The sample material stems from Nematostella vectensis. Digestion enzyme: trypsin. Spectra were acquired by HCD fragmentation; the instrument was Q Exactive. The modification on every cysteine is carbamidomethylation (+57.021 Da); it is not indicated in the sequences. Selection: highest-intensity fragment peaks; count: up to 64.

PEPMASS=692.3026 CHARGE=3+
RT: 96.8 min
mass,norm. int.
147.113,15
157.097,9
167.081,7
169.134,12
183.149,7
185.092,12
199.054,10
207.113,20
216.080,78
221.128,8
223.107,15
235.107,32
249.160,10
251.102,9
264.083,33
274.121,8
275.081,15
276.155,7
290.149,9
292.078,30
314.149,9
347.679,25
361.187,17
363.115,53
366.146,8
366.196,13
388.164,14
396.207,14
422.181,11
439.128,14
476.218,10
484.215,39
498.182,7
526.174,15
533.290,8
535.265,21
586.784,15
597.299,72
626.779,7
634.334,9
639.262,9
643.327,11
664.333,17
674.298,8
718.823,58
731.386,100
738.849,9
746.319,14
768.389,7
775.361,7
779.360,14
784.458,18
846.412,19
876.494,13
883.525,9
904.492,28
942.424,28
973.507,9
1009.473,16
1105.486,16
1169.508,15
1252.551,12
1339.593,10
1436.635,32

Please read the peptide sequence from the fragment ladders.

The precursor is at m/z 692.3026, its charge is 3+, and its neutral mass is 2073.886 Da.

y series, C-terminal end first, starting from the mass of water plus a proton (19.018):
y1 147.113: +128.095 = K
y2 276.155: +129.042 = E
y4 533.290: +257.135 = a gap, perhaps A + W, or E + K, or R + T
y5 664.333: +131.043 = M
y6 779.360: +115.027 = D
y7 942.424: +163.064 = Y
y8 1105.486: +163.062 = Y
y9 1252.551: +147.065 = F
y10 1339.593: +87.042 = S
y11 1436.635: +97.042 = P
Last y ion to MH+: 638.26 = residues not identified by this step

Take a proton (1.007) as the start and read the b series from the N-terminus:
b2 292.078: +291.071 = a gap, perhaps C(+57.02) + M
b3 363.115: +71.037 = A
b4 526.174: +163.059 = Y
b5 639.262: +113.088 = L/I

These steps get as far as <291.071>AYLPSFYYDM<257.135>EK, leaving the gaps open. L stands for leucine or isoleucine, which have the same mass.

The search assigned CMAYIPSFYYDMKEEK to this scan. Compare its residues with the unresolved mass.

The gap of 291.071 is C[Carbamidomethyl]M, calculated 291.071.
The gap of 257.135 is KE, calculated 257.138.
Peptide mass: 2073.889 Da (calculated).

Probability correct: 99%
Annotation:
m/z 147.113: y1
m/z 264.083: a2
m/z 276.155: y2
m/z 292.078: b2
m/z 363.115: b3
m/z 366.146: int MAY
m/z 498.182: a4
m/z 526.174: b4
m/z 533.290: y4
m/z 626.779: y9^2+
m/z 639.262: b5
m/z 664.333: y5
m/z 718.823: y11^2+
m/z 775.361: y12^2+
m/z 779.360: y6
m/z 942.424: y7
m/z 1105.486: y8
m/z 1252.551: y9
m/z 1339.593: y10
m/z 1436.635: y11